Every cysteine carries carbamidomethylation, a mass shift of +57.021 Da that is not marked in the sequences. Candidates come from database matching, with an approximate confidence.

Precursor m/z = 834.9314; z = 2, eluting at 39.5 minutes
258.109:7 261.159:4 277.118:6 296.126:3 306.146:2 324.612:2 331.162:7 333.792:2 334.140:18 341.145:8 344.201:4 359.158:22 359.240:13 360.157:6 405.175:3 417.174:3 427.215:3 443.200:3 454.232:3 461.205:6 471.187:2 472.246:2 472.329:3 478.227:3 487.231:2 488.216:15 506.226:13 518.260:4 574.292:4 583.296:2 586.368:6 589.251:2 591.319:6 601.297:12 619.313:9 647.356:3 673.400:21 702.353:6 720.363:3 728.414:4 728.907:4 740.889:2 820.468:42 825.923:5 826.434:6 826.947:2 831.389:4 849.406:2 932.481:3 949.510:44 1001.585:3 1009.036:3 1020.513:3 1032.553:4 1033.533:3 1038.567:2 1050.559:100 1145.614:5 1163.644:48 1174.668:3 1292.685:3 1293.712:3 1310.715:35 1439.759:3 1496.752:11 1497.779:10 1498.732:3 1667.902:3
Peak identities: y3 +LAR at 359.240, y4 +I at 472.329, y5 +N at 586.368, y6 +S at 673.400, y7 +F at 820.468, y8 +E at 949.510, y9 +T at 1050.559, y10 +L at 1163.644, y11 +F at 1310.715, y12 +E at 1439.759, b4 at 359.158, b5 +F at 506.226, b6 +L at 619.313, b7 +T at 720.363, b8 +E at 849.406, y8-NH3 at 932.481, y9-H2O at 1032.553, y9-NH3 at 1033.533, b4-H2O at 341.145, b5-H2O at 488.216, b6-H2O at 601.297, b7-H2O at 702.353, b8-H2O at 831.389, a4 at 331.162, a5 at 478.227, a6 at 591.319, p-H2O(2+) at 825.923, internal AGE at 258.109, internal FL at 261.159, internal EF at 277.118, internal GEF at 334.140, internal AGEF at 405.175
Ranked matches: {"TAGEFLTEFSNILAR": "99%"}
PTMs: none; Elemental formula: C75H117N19O24; Theoretical neutral mass: 1667.8519 Da; Cleavages seen: 10 of 14; Organism: Myxococcus xanthus; Measured neutral mass: 1667.848 Da

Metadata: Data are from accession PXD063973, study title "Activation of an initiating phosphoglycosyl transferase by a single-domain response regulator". The sample comes from Myxococcus xanthus DK 1622. The proteins had been digested by trypsin. Note that the data were acquired on Orbitrap Exploris 480 with HCD fragmentation.